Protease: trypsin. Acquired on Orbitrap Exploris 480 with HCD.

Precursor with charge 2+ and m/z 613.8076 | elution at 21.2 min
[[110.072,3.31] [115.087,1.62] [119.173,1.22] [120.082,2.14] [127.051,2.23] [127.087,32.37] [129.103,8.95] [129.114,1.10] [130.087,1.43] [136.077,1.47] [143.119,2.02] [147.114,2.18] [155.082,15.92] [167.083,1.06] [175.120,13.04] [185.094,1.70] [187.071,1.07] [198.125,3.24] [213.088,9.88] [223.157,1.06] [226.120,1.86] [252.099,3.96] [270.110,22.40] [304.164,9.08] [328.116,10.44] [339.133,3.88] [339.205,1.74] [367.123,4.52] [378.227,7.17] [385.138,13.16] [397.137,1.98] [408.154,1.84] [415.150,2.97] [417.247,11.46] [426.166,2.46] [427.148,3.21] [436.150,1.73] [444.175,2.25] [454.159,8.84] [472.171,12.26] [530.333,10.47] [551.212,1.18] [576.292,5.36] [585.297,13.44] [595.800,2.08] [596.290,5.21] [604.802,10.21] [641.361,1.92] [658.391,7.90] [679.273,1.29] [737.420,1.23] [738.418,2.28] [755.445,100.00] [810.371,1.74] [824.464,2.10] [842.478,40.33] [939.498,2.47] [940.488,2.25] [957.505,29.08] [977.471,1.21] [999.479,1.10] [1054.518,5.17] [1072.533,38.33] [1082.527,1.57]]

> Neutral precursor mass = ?
The expression (m/z − 1.00728) × 2 evaluates to 1225.601 Da.

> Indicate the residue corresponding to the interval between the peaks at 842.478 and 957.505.
Observed difference: 115.027. Matching residue: aspartate (D). Residue mass: 115.027.

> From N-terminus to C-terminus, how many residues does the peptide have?
The peptide has 11 residues.

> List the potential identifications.
GPDDSPQLLER
Posterior probability: 99%

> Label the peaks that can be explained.
y1: 175.120
y2: 304.164
y3: 417.247
y4: 530.333
y5: 658.391
y6: 755.445
y6²⁺: 378.227
y7: 842.478
y8: 957.505
y9: 1072.533
y10²⁺: 585.297
b2: 155.082
b3: 270.110
b4: 385.138
b5: 472.171
b8: 810.371
y5-NH3: 641.361
y6-NH3: 738.418
y7-H2O: 824.464
y8-H2O: 939.498
y9-H2O: 1054.518
y10-H2O²⁺: 576.292
b3-H2O: 252.099
b4-H2O: 367.123
b5-H2O: 454.159
b6-H2O: 551.212
b7-H2O: 679.273
a2: 127.087
a5: 444.175
precursor-H2O²⁺: 604.802
internal SP-H2O: 167.083
internal SP: 185.094
internal PQ-CO: 198.125
internal PD: 213.088
internal PQ: 226.120
internal PDD: 328.116
internal PQL: 339.205
internal PDDS: 415.150
imm R: 129.114